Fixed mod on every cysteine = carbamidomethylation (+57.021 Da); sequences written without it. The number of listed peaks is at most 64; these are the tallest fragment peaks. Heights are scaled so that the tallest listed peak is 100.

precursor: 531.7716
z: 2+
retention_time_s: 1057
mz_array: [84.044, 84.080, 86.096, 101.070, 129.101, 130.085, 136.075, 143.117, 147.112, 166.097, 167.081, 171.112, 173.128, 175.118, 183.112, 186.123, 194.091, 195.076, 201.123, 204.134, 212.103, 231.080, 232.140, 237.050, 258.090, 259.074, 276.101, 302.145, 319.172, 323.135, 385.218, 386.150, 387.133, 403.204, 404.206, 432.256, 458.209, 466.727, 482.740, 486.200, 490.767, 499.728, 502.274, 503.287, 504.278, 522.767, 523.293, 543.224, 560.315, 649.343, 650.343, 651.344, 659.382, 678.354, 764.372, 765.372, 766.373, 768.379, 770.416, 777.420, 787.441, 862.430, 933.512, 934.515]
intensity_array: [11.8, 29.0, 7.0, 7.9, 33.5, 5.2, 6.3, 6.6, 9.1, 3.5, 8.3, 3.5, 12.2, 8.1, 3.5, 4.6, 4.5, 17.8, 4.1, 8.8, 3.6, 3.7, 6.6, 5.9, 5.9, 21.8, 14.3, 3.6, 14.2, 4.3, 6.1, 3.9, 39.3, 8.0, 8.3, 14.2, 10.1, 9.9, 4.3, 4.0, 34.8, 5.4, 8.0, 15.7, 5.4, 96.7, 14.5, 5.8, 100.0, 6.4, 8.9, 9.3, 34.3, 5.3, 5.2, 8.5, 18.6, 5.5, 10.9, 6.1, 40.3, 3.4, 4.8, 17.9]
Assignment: QM[Oxidation]QVGALSGR
Reliability: 0.99
Chemical formula: C42H75N15O15S
Theoretical neutral mass: 1061.5288 Da
Matched intensity: 56%
Bond coverage: 7 of 9
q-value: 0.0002
Measured neutral mass: 1061.529 Da
Order not shown by the fragments: Q1-M2, G5-A6
Annotated peaks: y1 (175.118); y2 (232.140); y3 (319.172); y4 (432.256); y6 (560.315); y7 (659.382); y8 (787.441); b2 (276.101); y3-17 (302.145); y8-17 (770.416); y8-18^2 (385.218); b2-64 (212.103); b2-18 (258.090); b2-17 (259.074); b3-18 (386.150); b3-17 (387.133); b4-17 (486.200); b5-17 (543.224); a1 (101.070); prec-18^2 (522.767); internal LS-28 (173.128); internal LS-18 (183.112); internal LS (201.123); Q-17 immonium (84.044); L/I immonium (86.096)

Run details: Sample source (organism): Lathyrus oleraceus. Experimental condition: material: chloroplast membrane fraction; extract: sucrose gradient membrane fraction, in-gel tryptic digest. Proteolytic enzyme: trypsin. Measurements were performed with Orbitrap Eclipse as the instrument.